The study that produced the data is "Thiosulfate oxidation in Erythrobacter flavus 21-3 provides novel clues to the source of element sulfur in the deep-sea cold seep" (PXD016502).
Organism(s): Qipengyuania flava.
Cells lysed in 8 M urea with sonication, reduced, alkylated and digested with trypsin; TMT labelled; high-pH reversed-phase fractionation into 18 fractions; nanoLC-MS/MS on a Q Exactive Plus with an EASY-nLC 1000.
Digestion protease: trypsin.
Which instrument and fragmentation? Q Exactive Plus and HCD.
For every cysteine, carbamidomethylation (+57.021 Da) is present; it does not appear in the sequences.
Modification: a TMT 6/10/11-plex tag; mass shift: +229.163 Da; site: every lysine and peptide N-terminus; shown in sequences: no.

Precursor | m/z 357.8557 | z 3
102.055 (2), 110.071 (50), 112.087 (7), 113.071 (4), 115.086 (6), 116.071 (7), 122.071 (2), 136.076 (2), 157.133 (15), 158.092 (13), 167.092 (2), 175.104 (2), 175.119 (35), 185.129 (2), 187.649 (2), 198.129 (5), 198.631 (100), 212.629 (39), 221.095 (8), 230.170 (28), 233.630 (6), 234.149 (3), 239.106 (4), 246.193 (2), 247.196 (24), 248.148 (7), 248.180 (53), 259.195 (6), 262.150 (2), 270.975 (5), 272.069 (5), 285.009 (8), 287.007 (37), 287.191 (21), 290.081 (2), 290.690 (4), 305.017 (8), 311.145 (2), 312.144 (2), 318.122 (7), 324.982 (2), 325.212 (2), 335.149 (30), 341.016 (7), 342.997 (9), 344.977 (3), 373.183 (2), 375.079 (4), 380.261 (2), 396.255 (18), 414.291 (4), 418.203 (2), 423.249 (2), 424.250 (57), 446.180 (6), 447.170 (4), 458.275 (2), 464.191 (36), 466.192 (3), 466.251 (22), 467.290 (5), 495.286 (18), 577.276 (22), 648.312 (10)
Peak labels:
y1 +R	175.12
y2 +C	335.15
y3 +E	464.19
y4 +I	577.28
y5 +A	648.31
b1 +G	287.19
b2 +H	424.25
b2^2	212.63
b3 +A	495.29
b3^2	248.15
y1-17	158.09
y2-17	318.12
y3-18	446.18
y3-17	447.17
a1	259.20
a2	396.26
a3	467.29
internal AI-28	157.13
internal AI	185.13
internal EC-18	272.07
internal EC	290.08
immonium E	102.06
immonium H	110.07
immonium R-17	112.09
whole tag	230.17
Rank 1: GHAIECR
Confidence in the match: 99%
Bonds covered: 6 of 6
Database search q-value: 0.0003
Protein: Biotin carboxylase (accC, A0A3T1CHK6)
Protein positions: 332-338
Precursor neutral mass: 1070.545 Da
Stretches of unproven order: none